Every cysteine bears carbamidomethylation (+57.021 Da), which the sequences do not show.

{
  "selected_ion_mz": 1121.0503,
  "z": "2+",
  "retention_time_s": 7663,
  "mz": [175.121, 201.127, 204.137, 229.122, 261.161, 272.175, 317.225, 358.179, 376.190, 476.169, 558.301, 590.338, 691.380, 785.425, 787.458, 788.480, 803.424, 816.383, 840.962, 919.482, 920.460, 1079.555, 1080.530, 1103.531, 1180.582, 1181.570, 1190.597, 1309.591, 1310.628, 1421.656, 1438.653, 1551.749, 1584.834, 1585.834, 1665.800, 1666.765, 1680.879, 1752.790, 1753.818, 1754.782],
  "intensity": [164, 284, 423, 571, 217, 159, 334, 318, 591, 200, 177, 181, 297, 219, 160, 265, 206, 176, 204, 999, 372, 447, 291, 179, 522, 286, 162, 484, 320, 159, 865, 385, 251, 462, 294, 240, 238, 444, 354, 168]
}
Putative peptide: EVFLSNLEETCPMTCILGK, 0.99
Elemental formula: C96H157N23O32S3; Cleavages seen: 13 of 18; Protein match: Protein polybromo-1 (PBRM1, Q86U86); Protein positions: 1214-1232; Neutral mass: 2240.086 Da
Matched peaks: a2 = 201.127; y2 = 204.137; b2 = 229.122; int(FL) = 261.161; y3 = 317.225; b3-H2O = 358.179; b3 = 376.190; b5-H2O = 558.301; y5 = 590.338; y6 = 691.380; b7-H2O = 785.425; b7 = 803.424; y8 = 919.482; y10 = 1180.582; y11 = 1309.591; y12 = 1438.653; y13 = 1551.749; y14 = 1665.800; y15 = 1752.790

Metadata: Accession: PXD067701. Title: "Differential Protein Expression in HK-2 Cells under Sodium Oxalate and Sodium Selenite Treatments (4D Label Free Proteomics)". The sample analysed here came from Homo sapiens. Experimental condition: strain: HK-2; material: cells. Proteins were cut into peptides with trypsin. MS/MS on Q Exactive, fragmentation by HCD.